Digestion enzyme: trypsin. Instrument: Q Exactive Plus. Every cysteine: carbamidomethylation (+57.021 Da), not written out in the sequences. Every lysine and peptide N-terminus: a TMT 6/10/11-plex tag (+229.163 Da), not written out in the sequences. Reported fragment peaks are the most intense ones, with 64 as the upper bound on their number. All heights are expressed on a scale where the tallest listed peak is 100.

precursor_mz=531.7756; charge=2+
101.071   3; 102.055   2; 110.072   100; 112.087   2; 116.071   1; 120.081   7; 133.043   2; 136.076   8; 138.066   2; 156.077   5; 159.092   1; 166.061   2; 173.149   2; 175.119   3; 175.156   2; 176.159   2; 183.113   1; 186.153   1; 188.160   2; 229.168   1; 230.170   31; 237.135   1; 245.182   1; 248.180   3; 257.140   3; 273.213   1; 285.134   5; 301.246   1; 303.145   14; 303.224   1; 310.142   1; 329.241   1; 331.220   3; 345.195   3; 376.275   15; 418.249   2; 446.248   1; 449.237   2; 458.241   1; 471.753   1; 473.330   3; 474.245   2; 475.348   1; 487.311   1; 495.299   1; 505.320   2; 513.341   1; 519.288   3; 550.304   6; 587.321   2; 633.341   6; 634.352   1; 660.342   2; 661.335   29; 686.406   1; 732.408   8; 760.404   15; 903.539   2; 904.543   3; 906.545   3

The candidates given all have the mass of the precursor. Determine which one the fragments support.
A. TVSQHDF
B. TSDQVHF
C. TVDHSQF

Answer: B
Compare the matched b and y ions: 2 for A, 6 for B and 2 for C.

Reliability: 0.90
Fragment matches:
- 101.071: Imm-Q
- 110.072: Imm-H
- 120.081: Imm-F
- 230.170: cleaved tag
- 237.135: int. VH
- 285.134: y2-H2O
- 303.145: y2
- 303.224: a1
- 331.220: b1
- 418.249: b2
- 449.237: b6++
- 633.341: a4
- 661.335: b4
- 732.408: a5
- 760.404: b5